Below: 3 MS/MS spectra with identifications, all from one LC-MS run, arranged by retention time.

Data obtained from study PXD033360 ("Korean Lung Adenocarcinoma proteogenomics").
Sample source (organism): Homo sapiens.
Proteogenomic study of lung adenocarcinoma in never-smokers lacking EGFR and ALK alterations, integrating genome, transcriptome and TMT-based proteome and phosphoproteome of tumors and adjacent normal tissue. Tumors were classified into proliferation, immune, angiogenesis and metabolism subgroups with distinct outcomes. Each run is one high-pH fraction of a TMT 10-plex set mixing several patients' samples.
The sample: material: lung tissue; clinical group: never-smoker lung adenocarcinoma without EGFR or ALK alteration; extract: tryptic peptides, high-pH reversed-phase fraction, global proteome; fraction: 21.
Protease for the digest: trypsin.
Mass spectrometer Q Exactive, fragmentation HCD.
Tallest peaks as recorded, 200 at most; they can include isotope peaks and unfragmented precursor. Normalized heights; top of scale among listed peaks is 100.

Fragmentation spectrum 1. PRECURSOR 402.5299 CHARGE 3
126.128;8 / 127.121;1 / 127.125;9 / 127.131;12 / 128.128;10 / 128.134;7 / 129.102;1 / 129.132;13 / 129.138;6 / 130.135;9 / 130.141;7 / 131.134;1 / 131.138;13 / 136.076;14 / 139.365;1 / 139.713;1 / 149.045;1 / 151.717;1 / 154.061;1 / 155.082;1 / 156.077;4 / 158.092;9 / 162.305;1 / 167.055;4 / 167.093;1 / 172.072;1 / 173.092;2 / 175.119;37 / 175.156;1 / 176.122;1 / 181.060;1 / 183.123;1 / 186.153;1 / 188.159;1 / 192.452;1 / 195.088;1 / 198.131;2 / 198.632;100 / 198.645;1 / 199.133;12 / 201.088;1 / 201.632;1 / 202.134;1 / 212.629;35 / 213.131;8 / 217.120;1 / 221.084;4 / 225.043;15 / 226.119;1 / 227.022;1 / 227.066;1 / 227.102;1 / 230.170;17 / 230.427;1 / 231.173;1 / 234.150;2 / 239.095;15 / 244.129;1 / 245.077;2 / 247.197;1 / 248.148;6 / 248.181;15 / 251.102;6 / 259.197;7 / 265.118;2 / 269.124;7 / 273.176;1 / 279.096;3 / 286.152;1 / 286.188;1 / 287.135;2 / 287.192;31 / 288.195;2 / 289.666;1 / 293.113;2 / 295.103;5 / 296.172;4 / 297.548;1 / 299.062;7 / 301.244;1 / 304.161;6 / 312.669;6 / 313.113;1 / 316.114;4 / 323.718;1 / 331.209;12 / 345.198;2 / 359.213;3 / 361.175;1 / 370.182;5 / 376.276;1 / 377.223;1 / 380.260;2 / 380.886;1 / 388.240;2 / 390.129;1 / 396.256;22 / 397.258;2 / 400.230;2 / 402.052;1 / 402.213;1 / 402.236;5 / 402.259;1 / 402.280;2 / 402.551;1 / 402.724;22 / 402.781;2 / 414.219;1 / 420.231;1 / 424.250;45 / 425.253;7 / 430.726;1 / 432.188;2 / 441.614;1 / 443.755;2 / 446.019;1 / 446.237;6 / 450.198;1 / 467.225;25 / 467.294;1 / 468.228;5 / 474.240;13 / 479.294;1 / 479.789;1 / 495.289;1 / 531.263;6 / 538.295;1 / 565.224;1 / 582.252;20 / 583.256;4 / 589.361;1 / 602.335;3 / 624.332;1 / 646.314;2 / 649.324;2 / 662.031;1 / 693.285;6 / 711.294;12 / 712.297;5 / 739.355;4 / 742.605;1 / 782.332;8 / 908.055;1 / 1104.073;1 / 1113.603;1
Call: [TMT6plex]-GHAEDYER
How sure: 0.99
Also possible: n/a
Precursor mass error: +0.3 ppm; Protein: Choline dehydrogenase, mitochondrial (CHDH, Q8NE62)
Matched peaks: 424.250 = b2, 175.119 = y1, 212.629 = b2^2, 287.192 = b1, 467.225 = y3, 396.256 = a2, 582.252 = y4, 230.170 = whole tag, 136.076 = immonium Y, 129.132 = reporter ion, 131.138 = reporter ion, 127.131 = reporter ion, 711.294 = y5, 128.128 = reporter ion, 130.135 = reporter ion, 127.125 = reporter ion, 158.092 = y1-NH3, 213.131 = b2^2+i, 126.128 = reporter ion, 782.332 = y6, 128.134 = reporter ion, 259.197 = a1, 130.141 = reporter ion, 425.253 = b2+i, 129.138 = reporter ion, 693.285 = y5-H2O, 251.102 = int DY-CO, 248.148 = b3^2, 312.669 = b4^2, 304.161 = y2, 468.228 = y3+i, 370.182 = b5^2, 712.297 = y5+i, 316.114 = int AED, 739.355 = b5, 583.256 = y4+i, 279.096 = int DY, 293.113 = int YE, 265.118 = int YE-CO, 287.135 = y2-NH3, 173.092 = int AE-CO, 397.258 = a2+i, 245.077 = int ED, 288.195 = b1+i, 467.294 = a3, 495.289 = b3, 201.088 = int AE, 565.224 = y4-NH3, 450.198 = y3-NH3, 361.175 = b5-H2O^2, 624.332 = b4, 286.152 = y2-H2O, 227.066 = int ED-H2O, 231.173 = whole tag+i, 176.122 = y1+i, 131.134 = reporter ion, 127.121 = reporter ion

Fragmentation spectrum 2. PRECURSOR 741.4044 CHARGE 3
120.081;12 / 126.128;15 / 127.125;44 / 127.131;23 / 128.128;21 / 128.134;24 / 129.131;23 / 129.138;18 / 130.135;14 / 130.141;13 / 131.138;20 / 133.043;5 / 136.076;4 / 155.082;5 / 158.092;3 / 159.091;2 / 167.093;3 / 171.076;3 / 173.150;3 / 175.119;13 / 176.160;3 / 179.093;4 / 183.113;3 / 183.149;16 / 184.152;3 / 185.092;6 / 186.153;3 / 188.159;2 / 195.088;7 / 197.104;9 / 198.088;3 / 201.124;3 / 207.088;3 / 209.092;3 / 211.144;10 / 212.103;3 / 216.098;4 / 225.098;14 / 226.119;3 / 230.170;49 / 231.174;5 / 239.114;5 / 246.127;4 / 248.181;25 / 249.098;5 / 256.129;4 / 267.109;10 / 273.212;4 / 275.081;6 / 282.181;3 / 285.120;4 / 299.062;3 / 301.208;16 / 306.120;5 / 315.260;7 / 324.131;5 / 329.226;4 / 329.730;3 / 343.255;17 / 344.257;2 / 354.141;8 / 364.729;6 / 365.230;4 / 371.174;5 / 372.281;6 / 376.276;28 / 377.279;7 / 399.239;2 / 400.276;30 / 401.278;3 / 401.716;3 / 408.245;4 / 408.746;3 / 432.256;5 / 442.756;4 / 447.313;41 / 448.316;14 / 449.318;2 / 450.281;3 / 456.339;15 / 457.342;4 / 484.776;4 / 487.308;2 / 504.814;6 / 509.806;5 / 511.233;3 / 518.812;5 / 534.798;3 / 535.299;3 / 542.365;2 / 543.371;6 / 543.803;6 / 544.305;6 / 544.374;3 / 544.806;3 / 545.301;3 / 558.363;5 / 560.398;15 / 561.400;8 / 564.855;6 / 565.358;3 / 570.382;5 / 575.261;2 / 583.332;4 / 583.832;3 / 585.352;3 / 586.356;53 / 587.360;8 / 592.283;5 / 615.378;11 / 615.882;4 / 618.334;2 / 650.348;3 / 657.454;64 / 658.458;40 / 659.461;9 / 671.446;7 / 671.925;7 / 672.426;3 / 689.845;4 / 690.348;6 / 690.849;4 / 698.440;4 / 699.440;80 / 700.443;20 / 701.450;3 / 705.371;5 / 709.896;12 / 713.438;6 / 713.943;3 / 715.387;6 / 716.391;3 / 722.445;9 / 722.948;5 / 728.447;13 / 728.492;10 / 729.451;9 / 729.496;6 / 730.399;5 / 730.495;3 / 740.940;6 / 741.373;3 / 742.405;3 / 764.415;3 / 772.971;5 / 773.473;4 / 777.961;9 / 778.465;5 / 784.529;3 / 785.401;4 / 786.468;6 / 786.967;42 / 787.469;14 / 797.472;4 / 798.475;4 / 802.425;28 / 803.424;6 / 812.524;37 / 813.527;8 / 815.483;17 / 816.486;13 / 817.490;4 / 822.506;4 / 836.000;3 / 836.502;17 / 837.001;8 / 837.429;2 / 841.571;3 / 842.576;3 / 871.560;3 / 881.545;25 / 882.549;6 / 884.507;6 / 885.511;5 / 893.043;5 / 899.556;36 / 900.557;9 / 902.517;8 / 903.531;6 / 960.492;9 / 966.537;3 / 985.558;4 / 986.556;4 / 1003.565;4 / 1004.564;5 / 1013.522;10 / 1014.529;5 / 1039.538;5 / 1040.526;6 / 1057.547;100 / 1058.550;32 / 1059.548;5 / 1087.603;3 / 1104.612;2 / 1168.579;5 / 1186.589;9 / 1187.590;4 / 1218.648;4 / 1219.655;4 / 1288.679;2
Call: [TMT6plex]-AVWLISHEPGTPLC[Carbamidomethyl]GTVR
How sure: 0.99
Also possible: n/a
Precursor mass error: +1.5 ppm; Protein: AP-5 complex subunit mu-1 (AP5M1, Q9H0R1)
Matched peaks: 1057.547 = y10, 699.440 = b4, 586.356 = b3, 230.170 = whole tag, 127.125 = reporter ion, 812.524 = b5, 899.556 = b6, 1058.550 = y10+i, 400.276 = b2, 802.425 = y7, 881.545 = b6-H2O, 128.134 = reporter ion, 127.131 = reporter ion, 129.131 = reporter ion, 128.128 = reporter ion, 700.443 = b4+i, 131.138 = reporter ion, 129.138 = reporter ion, 183.149 = int PL-CO, 301.208 = b1, 126.128 = reporter ion, 130.135 = reporter ion, 225.098 = int SH, 175.119 = y1, 130.141 = reporter ion, 267.109 = int HE, 211.144 = int PL, 960.492 = y9, 197.104 = int SH-CO, 900.557 = b6+i, 1186.589 = y11, 813.527 = b5+i, 587.360 = b3+i, 354.141 = int SHE, 671.446 = a4, 882.549 = b6-H2O+i, 803.424 = y7+i, 1040.526 = y10-NH3, 372.281 = a2, 592.283 = y5, 133.043 = immonium C(cam), 432.256 = y4, 1039.538 = y10-H2O, 705.371 = y6, 249.098 = int HE-H2O, 509.806 = b7-H2O^2, 518.812 = b7^2, 239.114 = int HE-CO, 558.363 = a3, 371.174 = int PLC[Carbamidomethyl], 155.082 = int PG, 1059.548 = y10+2i, 231.174 = whole tag+i, 1168.579 = y11-H2O, 583.332 = b8^2, 785.401 = y7-NH3, 1187.590 = y11+i, 273.212 = a1, 256.129 = int PGT, 401.278 = b2+i, 583.832 = b8^2+i, 401.716 = y7^2, 871.560 = a6, 158.092 = y1-NH3, 183.113 = int IS-H2O, 207.088 = int SH-H2O, 701.450 = b4+2i, 184.152 = int PL-CO+i, 201.124 = int IS, 784.529 = a5, 399.239 = int VWL, 575.261 = y5-NH3, 159.091 = immonium W

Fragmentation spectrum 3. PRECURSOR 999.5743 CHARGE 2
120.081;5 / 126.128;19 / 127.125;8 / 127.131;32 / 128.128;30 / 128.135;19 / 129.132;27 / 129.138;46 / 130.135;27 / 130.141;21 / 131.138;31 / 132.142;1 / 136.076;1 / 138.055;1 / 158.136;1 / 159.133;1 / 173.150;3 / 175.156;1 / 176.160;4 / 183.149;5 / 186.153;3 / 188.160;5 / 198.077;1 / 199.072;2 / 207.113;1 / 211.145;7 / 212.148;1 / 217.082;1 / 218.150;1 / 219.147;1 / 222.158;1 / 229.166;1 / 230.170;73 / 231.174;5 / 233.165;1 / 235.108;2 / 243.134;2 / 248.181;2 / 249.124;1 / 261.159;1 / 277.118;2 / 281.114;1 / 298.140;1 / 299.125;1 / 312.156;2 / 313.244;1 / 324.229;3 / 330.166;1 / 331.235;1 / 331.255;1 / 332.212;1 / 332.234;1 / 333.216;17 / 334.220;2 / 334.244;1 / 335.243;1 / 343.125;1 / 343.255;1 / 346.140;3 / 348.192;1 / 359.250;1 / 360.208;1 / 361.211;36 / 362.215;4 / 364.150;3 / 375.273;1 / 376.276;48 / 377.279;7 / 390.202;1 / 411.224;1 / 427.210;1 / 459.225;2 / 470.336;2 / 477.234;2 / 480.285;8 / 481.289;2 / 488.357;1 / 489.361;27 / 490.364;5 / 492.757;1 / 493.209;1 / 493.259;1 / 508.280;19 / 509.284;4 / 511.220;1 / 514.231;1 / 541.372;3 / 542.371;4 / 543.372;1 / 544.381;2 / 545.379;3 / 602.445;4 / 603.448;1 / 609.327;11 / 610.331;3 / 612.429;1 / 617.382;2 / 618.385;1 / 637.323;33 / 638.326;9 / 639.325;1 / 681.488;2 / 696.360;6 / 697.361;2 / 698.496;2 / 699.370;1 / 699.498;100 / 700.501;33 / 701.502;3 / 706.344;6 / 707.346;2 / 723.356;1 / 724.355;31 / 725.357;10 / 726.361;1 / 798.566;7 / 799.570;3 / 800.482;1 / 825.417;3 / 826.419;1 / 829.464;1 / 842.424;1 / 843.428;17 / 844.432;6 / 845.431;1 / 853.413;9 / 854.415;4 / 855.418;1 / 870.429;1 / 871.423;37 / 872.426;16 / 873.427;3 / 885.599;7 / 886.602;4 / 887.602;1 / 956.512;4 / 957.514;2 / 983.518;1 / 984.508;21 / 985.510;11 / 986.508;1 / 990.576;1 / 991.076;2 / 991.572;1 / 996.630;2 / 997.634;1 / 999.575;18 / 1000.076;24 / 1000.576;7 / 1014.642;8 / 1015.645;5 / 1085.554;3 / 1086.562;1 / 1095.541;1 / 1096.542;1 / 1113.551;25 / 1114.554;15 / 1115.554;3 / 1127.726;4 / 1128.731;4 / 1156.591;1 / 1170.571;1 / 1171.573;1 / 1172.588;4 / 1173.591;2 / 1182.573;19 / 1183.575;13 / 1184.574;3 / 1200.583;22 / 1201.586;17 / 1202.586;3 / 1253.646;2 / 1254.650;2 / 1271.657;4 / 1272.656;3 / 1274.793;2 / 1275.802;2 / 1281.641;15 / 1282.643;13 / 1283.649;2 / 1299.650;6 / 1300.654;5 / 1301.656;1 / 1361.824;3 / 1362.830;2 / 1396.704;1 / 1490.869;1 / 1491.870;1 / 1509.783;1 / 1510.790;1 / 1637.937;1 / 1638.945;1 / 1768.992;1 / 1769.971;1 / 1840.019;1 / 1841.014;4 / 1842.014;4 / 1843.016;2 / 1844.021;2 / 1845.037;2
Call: [TMT6plex]-MFESFIESVPLLK[TMT6plex]
How sure: 0.99
Also possible: n/a
Precursor mass error: +1.4 ppm; Protein: cAMP-dependent protein kinase type II-alpha regulatory subunit (PRKAR2A, P13861)
Matched peaks: 699.498 = y4, 230.170 = whole tag, 376.276 = y1, 129.138 = reporter ion, 871.423 = b5, 361.211 = b1, 700.501 = y4+i, 637.323 = b3, 127.131 = reporter ion, 724.355 = b4, 131.138 = reporter ion, 128.128 = reporter ion, 129.132 = reporter ion, 489.361 = y2, 130.135 = reporter ion, 1113.551 = b7, 1000.076 = prec^2+i, 1200.583 = b8, 130.141 = reporter ion, 984.508 = b6, 1182.573 = b8-H2O, 128.135 = reporter ion, 126.128 = reporter ion, 508.280 = b2, 999.575 = prec^2, 843.428 = a5, 333.216 = a1, 1201.586 = b8+i, 872.426 = b5+i, 1114.554 = b7+i, 1281.641 = b9-H2O, 1183.575 = b8-H2O+i, 1282.643 = b9-H2O+i, 609.327 = a3, 985.510 = b6+i, 725.357 = b4+i, 853.413 = b5-H2O, 638.326 = b3+i, 1014.642 = y7, 480.285 = a2, 127.125 = reporter ion, 885.599 = y6, 798.566 = y5, 211.145 = int PL, 1000.576 = prec^2+2i, 377.279 = y1+i, 844.432 = a5+i, 1299.650 = b9, 696.360 = a4, 706.344 = b4-H2O, 490.364 = y2+i, 1300.654 = b9+i, 231.174 = whole tag+i, 183.149 = int PL-CO, 1015.645 = y7+i, 120.081 = immonium F, 602.445 = y3, 1127.726 = y8, 886.602 = y6+i, 362.215 = b1+i, 956.512 = a6, 1271.657 = a9, 509.284 = b2+i, 1172.588 = a8, 854.415 = b5-H2O+i, 1128.731 = y8+i, 1361.824 = y10, 799.570 = y5+i, 610.331 = a3+i, 701.502 = y4+2i, 346.140 = int FES-H2O, 1115.554 = b7+2i, 1202.586 = b8+2i, 1085.554 = a7, 364.150 = int FES, 873.427 = b5+2i, 1184.574 = b8-H2O+2i, 1272.656 = a9+i, 324.229 = int PLL, 277.118 = int FE, 1173.591 = a8+i, 1362.830 = y10+i, 1274.793 = y9, 312.156 = int IES-H2O, 1283.649 = b9-H2O+2i, 334.220 = a1+i, 707.346 = b4-H2O+i, 991.076 = prec-H2O^2+i, 243.134 = int IE, 481.289 = a2+i, 697.361 = a4+i, 957.514 = a6+i, 235.108 = int SF, 477.234 = int ESFI, 996.630 = y7-H2O, 1275.802 = y9+i, 199.072 = int ES-H2O, 681.488 = y4-H2O, 1637.937 = y12, 1510.790 = b11+i, 233.165 = int FI-CO, 330.166 = int IES, 1086.562 = a7+i, 348.192 = int SFI, 726.361 = b4+2i, 1638.945 = y12+i, 359.250 = y1-NH3, 991.572 = prec-H2O^2+2i, 990.576 = prec-H2O^2, 986.508 = b6+2i, 207.113 = int SF-CO, 217.082 = int ES, 603.448 = y3+i, 1491.870 = y11+i, 261.159 = int FI, 390.202 = int FIE, 1509.783 = b11, 1490.869 = y11, 1301.656 = b9+2i, 249.124 = int FE-CO, 997.634 = y7-H2O+i, 1096.542 = b7-H2O+i, 845.431 = a5+2i, 639.325 = b3+2i, 855.418 = b5-H2O+2i, 1396.704 = b10, 132.142 = reporter ion+i, 212.148 = int PL+i, 1095.541 = b7-H2O, 511.220 = int FESF, 887.602 = y6+2i